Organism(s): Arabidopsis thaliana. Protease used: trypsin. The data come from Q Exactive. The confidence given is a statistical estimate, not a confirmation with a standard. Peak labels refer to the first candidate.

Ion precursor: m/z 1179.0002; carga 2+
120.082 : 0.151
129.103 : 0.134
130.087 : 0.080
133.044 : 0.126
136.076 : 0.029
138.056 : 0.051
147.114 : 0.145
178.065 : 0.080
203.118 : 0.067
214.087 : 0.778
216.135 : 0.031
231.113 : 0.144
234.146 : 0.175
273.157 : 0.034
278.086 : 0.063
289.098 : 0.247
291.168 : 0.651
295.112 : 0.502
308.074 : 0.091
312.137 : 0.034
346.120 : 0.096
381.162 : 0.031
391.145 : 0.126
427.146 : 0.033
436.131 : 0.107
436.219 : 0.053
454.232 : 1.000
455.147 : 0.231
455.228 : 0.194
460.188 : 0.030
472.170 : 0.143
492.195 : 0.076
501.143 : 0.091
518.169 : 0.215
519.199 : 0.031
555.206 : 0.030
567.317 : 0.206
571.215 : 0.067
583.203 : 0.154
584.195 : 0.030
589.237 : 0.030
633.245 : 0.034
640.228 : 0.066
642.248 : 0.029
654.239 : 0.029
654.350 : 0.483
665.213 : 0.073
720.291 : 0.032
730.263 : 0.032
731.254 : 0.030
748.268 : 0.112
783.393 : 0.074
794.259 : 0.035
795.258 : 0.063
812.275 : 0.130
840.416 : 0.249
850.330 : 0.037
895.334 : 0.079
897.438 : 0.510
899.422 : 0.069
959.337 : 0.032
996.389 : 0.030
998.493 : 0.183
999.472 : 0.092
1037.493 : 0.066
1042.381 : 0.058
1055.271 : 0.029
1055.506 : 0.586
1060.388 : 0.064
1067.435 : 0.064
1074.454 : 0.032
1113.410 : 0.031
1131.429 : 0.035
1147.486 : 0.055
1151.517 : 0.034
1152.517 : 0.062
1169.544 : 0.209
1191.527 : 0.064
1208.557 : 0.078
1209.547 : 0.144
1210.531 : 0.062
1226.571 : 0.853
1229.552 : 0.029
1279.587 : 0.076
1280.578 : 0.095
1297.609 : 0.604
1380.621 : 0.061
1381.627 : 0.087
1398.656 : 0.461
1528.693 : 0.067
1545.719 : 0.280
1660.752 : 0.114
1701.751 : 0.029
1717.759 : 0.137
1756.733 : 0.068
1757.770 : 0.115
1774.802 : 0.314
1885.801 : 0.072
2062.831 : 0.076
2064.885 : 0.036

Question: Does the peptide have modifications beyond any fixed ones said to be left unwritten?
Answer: Yes; oxidation on M2 and carbamidomethylation on C3.

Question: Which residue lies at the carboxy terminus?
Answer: K, that is, lysine.

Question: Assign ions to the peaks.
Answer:
454.232 y4
1226.571 y13
291.168 y3
1297.609 y14
1055.506 y11
897.438 y9
295.112 b2
654.350 y6
1398.656 y15
1774.802 y19
1545.719 y16
840.416 y8
289.098 internal-C[Carbamidomethyl]Q
455.147 b3
1169.544 y12
567.317 y5
998.493 y10
234.146 y2
583.203 b4
120.082 imm F
147.114 y1
1209.547 y13-NH3
231.113 b2-CH4SO
129.103 y1-H2O
812.275 b7
133.044 imm C(cam)
391.145 b3-CH4SO
1757.770 y19-NH3
1660.752 y17
436.131 internal-M[Oxidation]C[Carbamidomethyl]Q
346.120 internal-C[Carbamidomethyl]QG
1280.578 y14-NH3
308.074 internal-M[Oxidation]C[Carbamidomethyl]
1381.627 y15-NH3
130.087 y1-NH3
1208.557 y13-H2O
1279.587 y14-H2O
783.393 y7
1528.693 y16-NH3
640.228 b5
1037.493 y11-H2O
1067.435 b10-CH4SO
1060.388 b9
1152.517 y12-NH3
1042.381 b9-H2O
436.219 y4-H2O
794.259 b7-H2O
1131.429 b10
273.157 y3-H2O
633.245 b6-CH4SO
427.146 a3
959.337 b8
216.135 y2-H2O
1113.410 b10-H2O
996.389 b9-CH4SO
555.206 a4
136.076 imm Y

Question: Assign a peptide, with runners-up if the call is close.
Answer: FM[Oxidation]C[Carbamidomethyl]QGGDFTAGNGTGGESIYGSK (0.99)

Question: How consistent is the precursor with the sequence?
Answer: Error +5.2 ppm vs. calculated m/z 1178.9941.

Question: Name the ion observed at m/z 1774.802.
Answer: m/z: 1774.802 | Ion: y19 | Description: the last 19 residues (GGDFTAGNGTGGESIYGSK), charge 1+

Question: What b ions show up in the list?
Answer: b2, b3, b4, b5, b7, b8, b9 and b10.

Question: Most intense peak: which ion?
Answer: The ion y4 accounts for m/z 454.232: the last 4 residues (YGSK), charge 1+.